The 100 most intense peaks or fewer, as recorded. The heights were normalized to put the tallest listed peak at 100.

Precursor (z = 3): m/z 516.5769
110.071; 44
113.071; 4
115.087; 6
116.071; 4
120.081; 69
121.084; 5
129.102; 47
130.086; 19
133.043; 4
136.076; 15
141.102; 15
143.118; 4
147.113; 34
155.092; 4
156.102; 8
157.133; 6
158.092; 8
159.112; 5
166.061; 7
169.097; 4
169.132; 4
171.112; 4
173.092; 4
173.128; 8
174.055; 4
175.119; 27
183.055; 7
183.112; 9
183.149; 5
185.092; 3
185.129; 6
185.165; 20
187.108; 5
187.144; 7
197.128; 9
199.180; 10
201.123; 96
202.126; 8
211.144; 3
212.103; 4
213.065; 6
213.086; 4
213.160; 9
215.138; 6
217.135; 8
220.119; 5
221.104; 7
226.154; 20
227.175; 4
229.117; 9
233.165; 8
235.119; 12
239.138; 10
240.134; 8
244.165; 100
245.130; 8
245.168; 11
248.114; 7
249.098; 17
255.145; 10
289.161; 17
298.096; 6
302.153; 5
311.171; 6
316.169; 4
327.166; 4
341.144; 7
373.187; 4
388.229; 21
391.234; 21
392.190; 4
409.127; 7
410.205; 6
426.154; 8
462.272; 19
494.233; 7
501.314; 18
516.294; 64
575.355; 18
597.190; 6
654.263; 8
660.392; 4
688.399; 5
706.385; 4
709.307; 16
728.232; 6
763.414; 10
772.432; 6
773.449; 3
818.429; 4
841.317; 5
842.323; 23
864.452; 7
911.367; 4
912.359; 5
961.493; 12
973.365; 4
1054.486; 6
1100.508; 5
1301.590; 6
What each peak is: y1 = 147.113 | y2 = 244.165 | y3 = 391.234 | y4 = 462.272 | y5 = 575.355 | y6 = 706.385 | y7 = 763.414 | y9 = 1054.486 | b2 = 229.117 | b4 = 494.233 | b5 = 654.263 | b7 = 842.323 | b8 = 973.365 | y1-H2O = 129.102 | y1-NH3 = 130.086 | y2-H2O = 226.154 | a2 = 201.123 | internal-LA-CO = 157.133 | internal-LA = 185.129 | internal-ML-CO = 217.135 | internal-ML = 245.130 | internal-HC[Carbamidomethyl] = 298.096 | internal-GML = 302.153 | internal-MLA = 316.169 | internal-GMLA = 373.187 | internal-QHC[Carbamidomethyl] = 426.154 | imm. H = 110.071 | imm. F = 120.081 | imm. C(cam) = 133.043 | imm. F 13C = 121.084 | a2 13C = 202.126 | y2 13C = 245.168
Possible peptides:
1. DIQHC[Carbamidomethyl]MGMLAFPK (prob. 99%)
Calculated mass: 1546.7095 Da; Explained intensity: 53%; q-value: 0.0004

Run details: Species listed for the study: Spodoptera frugiperda and Trichoplusia ni. Sample details: strain: Sf21; material: cells; extract: tryptic peptides, high pH reversed-phase prefractionated; method: MaxQuant Andromeda peak list, HCD FTMS. Protease: trypsin. Multiply charged fragments may be listed at their singly charged m/z, since the data were charge-deconvoluted.